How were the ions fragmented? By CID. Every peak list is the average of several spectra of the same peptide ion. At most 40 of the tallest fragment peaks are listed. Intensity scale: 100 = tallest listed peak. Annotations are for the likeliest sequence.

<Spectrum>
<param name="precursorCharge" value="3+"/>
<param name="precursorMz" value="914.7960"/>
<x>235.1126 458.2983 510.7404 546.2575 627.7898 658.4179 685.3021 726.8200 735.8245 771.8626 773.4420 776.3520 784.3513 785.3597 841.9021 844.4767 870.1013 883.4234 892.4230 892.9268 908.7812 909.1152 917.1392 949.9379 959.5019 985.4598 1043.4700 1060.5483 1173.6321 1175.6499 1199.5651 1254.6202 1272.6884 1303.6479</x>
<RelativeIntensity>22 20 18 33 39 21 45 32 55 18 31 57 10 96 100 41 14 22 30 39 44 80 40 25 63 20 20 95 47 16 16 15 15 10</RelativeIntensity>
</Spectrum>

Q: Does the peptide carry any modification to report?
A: No modifications to list.

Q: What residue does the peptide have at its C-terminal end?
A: Residue: arginine (R).

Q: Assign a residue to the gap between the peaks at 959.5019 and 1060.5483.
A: The spacing comes out at 101.0464. That corresponds to threonine (T), residue mass 101.0477.

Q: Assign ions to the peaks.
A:
458.30	y4+
658.42	y6+
773.44	y7+
844.48	y8+
959.50	y9+
1060.55	y10+
1173.63	y11+
1272.69	y12+
235.11	b2+
784.35	b7+
510.74	b9++
546.26	b10++
627.79	b11++
685.30	b12++
735.82	b13++
785.36	b14++
841.90	b15++
892.42	b16++
949.94	b17++
985.46	b18++
1199.57	b22++
726.82	b13-H2O++
776.35	b14-H2O++
883.42	b16-H2O++
908.78	p-H2O+++
909.12	p-NH3+++
892.93	b16++ M+1

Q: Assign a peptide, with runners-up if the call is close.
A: HPGLESYHVAYDTVLTDADSLLGLR (almost certain, 99%)

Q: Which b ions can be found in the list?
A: b2, b7, b9, b10, b11, b12, b13, b14, b15, b16, b17, b18 and b22.